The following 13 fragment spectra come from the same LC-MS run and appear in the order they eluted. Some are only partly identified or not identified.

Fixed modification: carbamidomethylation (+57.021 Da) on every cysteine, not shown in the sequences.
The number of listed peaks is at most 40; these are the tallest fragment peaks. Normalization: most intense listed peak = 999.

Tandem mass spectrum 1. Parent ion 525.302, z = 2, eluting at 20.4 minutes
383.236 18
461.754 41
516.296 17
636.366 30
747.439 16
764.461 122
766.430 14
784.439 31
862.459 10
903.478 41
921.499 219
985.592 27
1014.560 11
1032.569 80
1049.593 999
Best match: no reliable match

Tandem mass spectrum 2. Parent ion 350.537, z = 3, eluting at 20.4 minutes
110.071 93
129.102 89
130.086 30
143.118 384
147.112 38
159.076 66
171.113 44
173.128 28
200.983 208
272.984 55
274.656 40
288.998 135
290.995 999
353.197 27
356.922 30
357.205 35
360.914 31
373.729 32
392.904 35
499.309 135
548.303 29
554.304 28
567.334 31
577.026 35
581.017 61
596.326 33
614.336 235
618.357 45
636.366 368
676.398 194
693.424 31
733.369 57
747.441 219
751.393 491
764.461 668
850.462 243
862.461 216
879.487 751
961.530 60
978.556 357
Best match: AVDAPRRHK (secure, 98%)
Mods: none; Elemental formula: C44H76N18O12; Monoisotopic mass: 1048.5890 Da; Bond coverage: 5 of 8; Protein: Insulin-degrading enzyme (IDE, P14735); Species: Homo sapiens
Marked peaks: 110.07 is immonium H, 129.10 is y1-H2O, 130.09 is y1-NH3, 143.12 is a2, 147.11 is y1, 171.11 is b2, 676.40 is y5-NH3, 693.42 is y5, 747.44 is y6-NH3, 764.46 is y6, 862.46 is y7-NH3, 879.49 is y7, 961.53 is y8-NH3, 978.56 is y8

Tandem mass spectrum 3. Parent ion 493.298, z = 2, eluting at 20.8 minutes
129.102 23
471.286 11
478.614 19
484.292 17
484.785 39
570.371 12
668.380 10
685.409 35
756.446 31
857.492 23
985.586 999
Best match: unidentified

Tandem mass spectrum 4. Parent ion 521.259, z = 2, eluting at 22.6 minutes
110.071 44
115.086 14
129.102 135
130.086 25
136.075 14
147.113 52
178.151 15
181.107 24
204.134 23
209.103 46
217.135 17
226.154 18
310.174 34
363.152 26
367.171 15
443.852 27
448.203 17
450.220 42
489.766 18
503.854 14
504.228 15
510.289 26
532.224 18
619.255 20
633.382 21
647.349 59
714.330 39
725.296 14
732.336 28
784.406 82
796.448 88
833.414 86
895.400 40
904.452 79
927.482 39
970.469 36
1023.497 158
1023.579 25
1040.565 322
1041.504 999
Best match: AADHHSLYK (secure, 99%)
Mods: none; Elemental formula: C46H68N14O14; Monoisotopic mass: 1040.5039 Da; Bond coverage: 8 of 8; Protein: Transcription factor SOX-4 (SOX4, Q06945); Species: Homo sapiens
Marked peaks: 110.07 is immonium H, 115.09 is a2, 129.10 is y1-H2O, 130.09 is y1-NH3, 136.08 is immonium Y, 147.11 is y1, 310.17 is y2, 448.20 is b8++, 450.22 is y7++, 504.23 is a5, 510.29 is y4, 532.22 is b5, 619.26 is b6, 647.35 is y5, 714.33 is b7-H2O, 732.34 is b7, 784.41 is y6, 895.40 is b8, 970.47 is y8, 1041.50 is precursor

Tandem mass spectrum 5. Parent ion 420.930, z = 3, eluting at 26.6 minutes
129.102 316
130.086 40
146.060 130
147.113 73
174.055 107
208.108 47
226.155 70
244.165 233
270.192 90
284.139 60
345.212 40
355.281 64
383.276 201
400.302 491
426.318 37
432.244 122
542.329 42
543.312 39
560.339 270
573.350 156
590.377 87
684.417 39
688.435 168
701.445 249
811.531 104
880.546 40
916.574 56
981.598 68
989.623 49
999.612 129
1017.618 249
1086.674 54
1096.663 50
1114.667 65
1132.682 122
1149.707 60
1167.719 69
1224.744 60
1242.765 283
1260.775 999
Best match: no confident match

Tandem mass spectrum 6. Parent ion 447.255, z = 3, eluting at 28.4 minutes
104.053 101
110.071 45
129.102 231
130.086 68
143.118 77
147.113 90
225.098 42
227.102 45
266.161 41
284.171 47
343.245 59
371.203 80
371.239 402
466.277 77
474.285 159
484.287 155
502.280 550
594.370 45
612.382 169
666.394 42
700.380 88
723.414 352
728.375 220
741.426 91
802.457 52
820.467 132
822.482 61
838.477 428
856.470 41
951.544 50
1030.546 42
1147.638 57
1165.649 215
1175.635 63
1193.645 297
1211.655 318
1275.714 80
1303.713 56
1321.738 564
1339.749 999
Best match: RTLMPEKLSHK (secure, 99%)
Mods: none; Elemental formula: C58H102N18O16S; Monoisotopic mass: 1338.7442 Da; Bond coverage: 8 of 10; Protein: Small ribosomal subunit protein uS7m (MRPS7, Q9Y2R9); Species: Homo sapiens
Marked peaks: 104.05 is immonium M, 110.07 is immonium H, 129.10 is y1-H2O, 130.09 is y1-NH3, 147.11 is y1, 225.10 is SH internal, 227.10 is PE internal, 266.16 is y2-H2O, 284.17 is y2, 343.25 is a3, 371.20 is y3, 371.24 is b3, 466.28 is y4-H2O, 474.29 is a4, 484.29 is y4, 502.28 is b4, 594.37 is y5-H2O, 612.38 is y5, 700.38 is a6, 723.41 is y6-H2O, 728.38 is b6, 741.43 is y6, 820.47 is y7-H2O, 838.48 is y7, 856.47 is b7, 951.54 is b8-H2O, 1165.65 is a10, 1175.64 is b10-H2O, 1193.65 is b10, 1339.75 is precursor

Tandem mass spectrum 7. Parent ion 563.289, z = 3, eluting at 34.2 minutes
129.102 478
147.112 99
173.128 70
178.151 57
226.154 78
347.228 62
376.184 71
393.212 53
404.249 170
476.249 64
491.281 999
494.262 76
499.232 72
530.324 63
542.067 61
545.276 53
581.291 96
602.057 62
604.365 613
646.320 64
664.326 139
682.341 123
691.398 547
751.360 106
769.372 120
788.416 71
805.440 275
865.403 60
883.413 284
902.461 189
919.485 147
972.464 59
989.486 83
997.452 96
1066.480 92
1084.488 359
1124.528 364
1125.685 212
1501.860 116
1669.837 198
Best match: KTYTSTSNNSISGSLK (secure, 99%)
Mods: none; Elemental formula: C70H118N20O28; Monoisotopic mass: 1686.8424 Da; Bond coverage: 12 of 15; Protein: Protein AF-10 (MLLT10, P55197); Species: Homo sapiens
Marked peaks: 129.10 is y1-H2O, 147.11 is y1, 347.23 is y3, 376.18 is b3-NH3, 393.21 is b3, 404.25 is y4, 476.25 is b4-H2O, 491.28 is y5, 494.26 is b4, 499.23 is b9++, 545.28 is y11-H2O++, 581.29 is b5, 604.37 is y6, 664.33 is b6-H2O, 682.34 is b6, 691.40 is y7, 751.36 is b7-H2O, 769.37 is b7, 788.42 is y8-NH3, 805.44 is y8, 865.40 is b8-H2O, 883.41 is b8, 902.46 is y9-NH3, 919.49 is y9, 989.49 is y10-NH3, 997.45 is b9, 1066.48 is b10-H2O, 1084.49 is b10

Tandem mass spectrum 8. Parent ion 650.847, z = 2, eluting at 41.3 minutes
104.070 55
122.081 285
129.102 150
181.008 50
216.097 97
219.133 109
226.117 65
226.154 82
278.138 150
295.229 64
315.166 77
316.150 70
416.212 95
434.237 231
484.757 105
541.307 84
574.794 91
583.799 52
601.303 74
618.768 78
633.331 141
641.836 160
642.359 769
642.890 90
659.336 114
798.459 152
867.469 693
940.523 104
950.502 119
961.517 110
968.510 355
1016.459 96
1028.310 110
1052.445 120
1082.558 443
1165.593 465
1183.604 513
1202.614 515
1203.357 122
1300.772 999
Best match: SPRISTPQTNTV (probable, 95%)
Mods: none; Elemental formula: C54H93N17O20; Monoisotopic mass: 1299.6783 Da; Bond coverage: 6 of 11; Protein: WW domain-containing adapter protein with coiled-coil (WAC, Q9BTA9); Species: Homo sapiens
Marked peaks: 216.10 is TN internal, 219.13 is y2, 226.12 is PQ internal, 315.17 is y3-H2O, 316.15 is y3-NH3, 416.21 is y4-H2O, 434.24 is b8++, 484.76 is b9++, 541.31 is b5, 583.80 is b11-NH3++, 641.84 is precursor-H2O++, 642.36 is b6, 659.34 is y6, 867.47 is b8, 940.52 is a9, 950.50 is b9-H2O, 968.51 is b9, 1082.56 is b10, 1165.59 is b11-H2O, 1183.60 is b11

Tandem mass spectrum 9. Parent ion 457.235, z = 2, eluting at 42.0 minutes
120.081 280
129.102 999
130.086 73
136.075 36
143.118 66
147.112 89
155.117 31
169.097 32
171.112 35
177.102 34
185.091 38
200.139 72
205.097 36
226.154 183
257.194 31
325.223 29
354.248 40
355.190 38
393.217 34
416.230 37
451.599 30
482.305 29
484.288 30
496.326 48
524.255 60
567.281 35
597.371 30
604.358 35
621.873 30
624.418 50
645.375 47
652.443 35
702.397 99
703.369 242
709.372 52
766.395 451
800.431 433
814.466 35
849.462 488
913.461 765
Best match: none found

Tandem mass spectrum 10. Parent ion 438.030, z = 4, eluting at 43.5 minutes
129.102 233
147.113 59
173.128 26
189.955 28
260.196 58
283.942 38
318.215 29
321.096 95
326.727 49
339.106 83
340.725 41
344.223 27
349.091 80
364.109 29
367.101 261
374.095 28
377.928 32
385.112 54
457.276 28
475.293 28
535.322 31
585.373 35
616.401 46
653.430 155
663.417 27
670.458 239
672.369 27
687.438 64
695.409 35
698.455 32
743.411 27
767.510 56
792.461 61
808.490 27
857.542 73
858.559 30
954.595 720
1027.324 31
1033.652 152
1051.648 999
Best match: KLKQSLPPGLAVKELK (secure, 98%)
Mods: none; Elemental formula: C81H145N21O21; Monoisotopic mass: 1748.0924 Da; Bond coverage: 9 of 15; Protein: Large ribosomal subunit protein eL38 (RPL38, P63173); Species: Homo sapiens
Marked peaks: 129.10 is y1-H2O, 147.11 is y1, 260.20 is y2, 340.73 is b6-H2O++, 344.22 is y6++, 457.28 is LKQS internal, 475.29 is b9++, 535.32 is PPGLAV internal, 585.37 is b5, 616.40 is y5, 670.46 is a6, 687.44 is y6, 698.46 is b6, 857.54 is y8, 954.60 is y9, 1051.65 is y10

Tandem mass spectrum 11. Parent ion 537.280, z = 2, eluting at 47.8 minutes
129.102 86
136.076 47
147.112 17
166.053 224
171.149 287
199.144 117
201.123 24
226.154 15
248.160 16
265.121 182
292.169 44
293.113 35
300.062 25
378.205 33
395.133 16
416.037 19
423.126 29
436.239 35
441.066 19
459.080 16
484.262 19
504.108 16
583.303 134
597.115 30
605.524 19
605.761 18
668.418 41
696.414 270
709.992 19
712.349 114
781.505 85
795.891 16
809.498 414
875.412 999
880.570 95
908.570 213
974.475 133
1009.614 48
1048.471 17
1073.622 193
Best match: VVYEFSTTK (secure, 99%)
Mods: none; Elemental formula: C50H76N10O16; Monoisotopic mass: 1072.5441 Da; Bond coverage: 7 of 8; Protein: Little elongation complex subunit 1 (ICE1, Q9Y2F5); Species: Homo sapiens
Marked peaks: 129.10 is y1-H2O, 136.08 is immonium Y, 147.11 is y1, 171.15 is a2, 199.14 is b2, 248.16 is y2, 293.11 is YE internal, 436.24 is y4, 583.30 is y5, 712.35 is y6, 875.41 is y7, 974.48 is y8

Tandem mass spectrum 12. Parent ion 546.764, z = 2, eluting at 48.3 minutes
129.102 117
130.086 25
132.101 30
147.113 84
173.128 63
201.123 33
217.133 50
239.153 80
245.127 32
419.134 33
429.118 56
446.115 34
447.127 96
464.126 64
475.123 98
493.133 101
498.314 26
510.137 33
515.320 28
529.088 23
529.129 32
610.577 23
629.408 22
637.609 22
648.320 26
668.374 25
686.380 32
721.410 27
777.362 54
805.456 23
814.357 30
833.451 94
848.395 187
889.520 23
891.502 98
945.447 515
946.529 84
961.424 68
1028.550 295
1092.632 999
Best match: FPAESDKDAL (probable, 95%)
Mods: none; Elemental formula: C48H73N11O18; Monoisotopic mass: 1091.5135 Da; Bond coverage: 5 of 9; Protein: Calcium-binding and coiled-coil domain-containing protein 1 (CALCOCO1, Q9P1Z2); Species: Homo sapiens
Marked peaks: 132.10 is y1, 217.13 is a2, 245.13 is b2, 648.32 is y6, 777.36 is y7, 848.40 is y8, 945.45 is y9, 961.42 is b9

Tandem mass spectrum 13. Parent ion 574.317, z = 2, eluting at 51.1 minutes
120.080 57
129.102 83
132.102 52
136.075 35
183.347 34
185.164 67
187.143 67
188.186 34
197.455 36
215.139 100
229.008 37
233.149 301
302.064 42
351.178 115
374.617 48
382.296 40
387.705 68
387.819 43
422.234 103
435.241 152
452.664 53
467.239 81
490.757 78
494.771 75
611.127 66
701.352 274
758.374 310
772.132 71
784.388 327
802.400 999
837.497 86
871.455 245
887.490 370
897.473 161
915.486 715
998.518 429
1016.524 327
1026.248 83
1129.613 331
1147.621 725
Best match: FYRPHTITL (secure, 98%)
Mods: none; Elemental formula: C55H82N14O13; Monoisotopic mass: 1146.6186 Da; Bond coverage: 6 of 8; Protein: Phosphatidylserine synthase 1 (PTDSS1, P48651); Species: Homo sapiens
Marked peaks: 120.08 is immonium F, 132.10 is y1, 136.08 is immonium Y, 215.14 is y2-H2O, 233.15 is y2, 351.18 is b5++, 467.24 is b3, 701.35 is b5, 784.39 is b6-H2O, 802.40 is b6, 837.50 is y7, 887.49 is a7, 897.47 is b7-H2O, 915.49 is b7, 998.52 is b8-H2O, 1016.52 is b8, 1147.62 is precursor

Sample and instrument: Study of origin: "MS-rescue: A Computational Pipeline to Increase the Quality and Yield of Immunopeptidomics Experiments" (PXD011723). The sample was prepared from Homo sapiens. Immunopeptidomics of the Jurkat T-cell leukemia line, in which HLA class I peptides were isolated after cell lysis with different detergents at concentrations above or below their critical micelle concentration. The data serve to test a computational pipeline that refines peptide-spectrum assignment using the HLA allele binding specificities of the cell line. Protease treatment was omitted before the peptides were measured. These spectra were measured on Orbitrap Fusion Lumos.